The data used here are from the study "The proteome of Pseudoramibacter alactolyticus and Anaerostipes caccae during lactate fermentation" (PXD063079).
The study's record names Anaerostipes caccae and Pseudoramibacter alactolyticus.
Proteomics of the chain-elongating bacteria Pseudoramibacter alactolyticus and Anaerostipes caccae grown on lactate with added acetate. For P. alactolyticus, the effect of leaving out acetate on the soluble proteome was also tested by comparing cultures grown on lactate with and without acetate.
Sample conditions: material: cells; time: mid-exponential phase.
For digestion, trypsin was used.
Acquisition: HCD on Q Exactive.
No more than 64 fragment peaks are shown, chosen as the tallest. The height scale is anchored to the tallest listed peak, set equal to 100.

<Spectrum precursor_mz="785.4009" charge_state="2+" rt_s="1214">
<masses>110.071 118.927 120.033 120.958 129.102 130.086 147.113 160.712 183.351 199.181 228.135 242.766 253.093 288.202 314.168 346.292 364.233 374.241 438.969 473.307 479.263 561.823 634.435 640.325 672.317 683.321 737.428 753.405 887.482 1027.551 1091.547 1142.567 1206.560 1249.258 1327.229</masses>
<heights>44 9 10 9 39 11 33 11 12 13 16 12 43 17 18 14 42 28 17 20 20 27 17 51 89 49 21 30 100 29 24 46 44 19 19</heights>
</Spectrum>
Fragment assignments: imm(H) = 110.07, y1-H2O = 129.10, y1-NH3 = 130.09, y1 = 147.11, a2 = 199.18, NL internal = 228.14, HD internal = 253.09, b3 = 364.23, y3 = 374.24, y4 = 473.31, b4 = 479.26, y12++ = 672.32, b6 = 683.32, precursor-CH4SO++ = 753.41, y8 = 887.48, y10 = 1091.55, y11-CH4SO = 1142.57, y11 = 1206.56
Peptide call: LLHDGM(ox)PSTEVNLK
Certainty: 99%
Competing matches: none
PTMs: oxidation on M6
Calculated mass: 1568.7868 Da
Precursor mass error: +0.3 ppm
Share of listed intensity explained: 69%
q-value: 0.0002
Protein match: Rubrerythrin (ANACAC_02855, B0MH93)
Neutral mass: 1568.787 Da